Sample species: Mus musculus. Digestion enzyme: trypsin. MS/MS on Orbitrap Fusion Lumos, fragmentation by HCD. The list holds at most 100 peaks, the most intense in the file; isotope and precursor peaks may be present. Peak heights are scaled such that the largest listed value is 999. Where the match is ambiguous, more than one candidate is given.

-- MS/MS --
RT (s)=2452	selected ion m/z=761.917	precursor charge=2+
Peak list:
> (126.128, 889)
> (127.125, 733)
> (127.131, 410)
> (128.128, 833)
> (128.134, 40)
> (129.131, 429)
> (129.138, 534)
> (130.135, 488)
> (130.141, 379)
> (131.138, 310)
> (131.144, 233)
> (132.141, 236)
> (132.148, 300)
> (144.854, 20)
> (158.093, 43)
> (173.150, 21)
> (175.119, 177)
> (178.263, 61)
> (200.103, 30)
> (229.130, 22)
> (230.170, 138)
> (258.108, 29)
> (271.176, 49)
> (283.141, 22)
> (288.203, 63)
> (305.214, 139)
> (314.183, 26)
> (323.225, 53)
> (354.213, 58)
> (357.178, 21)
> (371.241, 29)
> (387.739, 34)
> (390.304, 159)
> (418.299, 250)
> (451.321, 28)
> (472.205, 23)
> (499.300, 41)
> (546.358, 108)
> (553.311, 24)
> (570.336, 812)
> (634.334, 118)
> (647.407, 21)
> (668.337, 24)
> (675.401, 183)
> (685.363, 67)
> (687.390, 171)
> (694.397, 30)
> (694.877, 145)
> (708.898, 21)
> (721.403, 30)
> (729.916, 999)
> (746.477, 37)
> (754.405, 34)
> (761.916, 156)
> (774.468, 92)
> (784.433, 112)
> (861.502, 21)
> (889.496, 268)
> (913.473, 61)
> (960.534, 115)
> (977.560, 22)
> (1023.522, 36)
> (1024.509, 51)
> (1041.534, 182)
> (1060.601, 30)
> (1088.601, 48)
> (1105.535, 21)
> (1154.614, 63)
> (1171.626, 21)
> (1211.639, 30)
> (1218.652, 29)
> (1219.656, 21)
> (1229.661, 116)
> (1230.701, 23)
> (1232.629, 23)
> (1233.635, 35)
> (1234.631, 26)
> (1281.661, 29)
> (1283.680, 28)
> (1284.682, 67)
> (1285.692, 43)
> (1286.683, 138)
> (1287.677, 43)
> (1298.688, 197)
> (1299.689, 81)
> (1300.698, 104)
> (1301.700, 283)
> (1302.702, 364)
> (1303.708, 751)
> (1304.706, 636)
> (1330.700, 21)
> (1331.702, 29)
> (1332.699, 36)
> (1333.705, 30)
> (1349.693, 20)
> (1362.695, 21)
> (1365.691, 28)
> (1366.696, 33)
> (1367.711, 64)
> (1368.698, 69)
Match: [+304.2071]-IQEVDAQM[+15.9949]LR
Est. probability: 99%
Matched intensity: 70%
Bonds covered: 9 of 9
Protein match: Cytochrome b-c1 complex subunit 1, mitochondrial (Uqcrc1, Q9CZ13)
Location: 433-442
Organism: Mus musculus
Stretches of unproven order: none
Ion assignments: tag reporter (126.128), tag reporter (127.125), tag reporter (127.131), tag reporter (128.128), tag reporter (128.134), tag reporter (129.131), tag reporter (129.138), tag reporter (130.135), tag reporter (130.141), tag reporter (131.138), tag reporter (131.144), tag reporter (132.141), tag reporter (132.148), y1-NH3 (158.093), y1 (175.119), y2-NH3 (271.176), y2 (288.203), intact tag (305.214), int(QEV) (357.178), y3-CH4SO (371.241), a1 (390.304), b1 (418.299), int(QEVD) (472.205), y4-CH4SO (499.300), b2 (546.358), y5-CH4SO (570.336), y5 (634.334), a3 (647.407), b3 (675.401), y6-CH4SO (685.363), p-CH4SO²⁺ (729.916), a4 (746.477), p²⁺ (761.916), b4 (774.468), y7-CH4SO (784.433), a5 (861.502), b5 (889.496), y8-CH4SO (913.473), b6 (960.534), y9-CH4SO (1041.534), a7 (1060.601), b7 (1088.601), y9 (1105.535), b8-CH4SO (1171.626), b9-H2O (1330.700), b9-H2O iso1 (1331.702), b9-H2O iso2 (1332.699), b9-H2O iso3 (1333.705)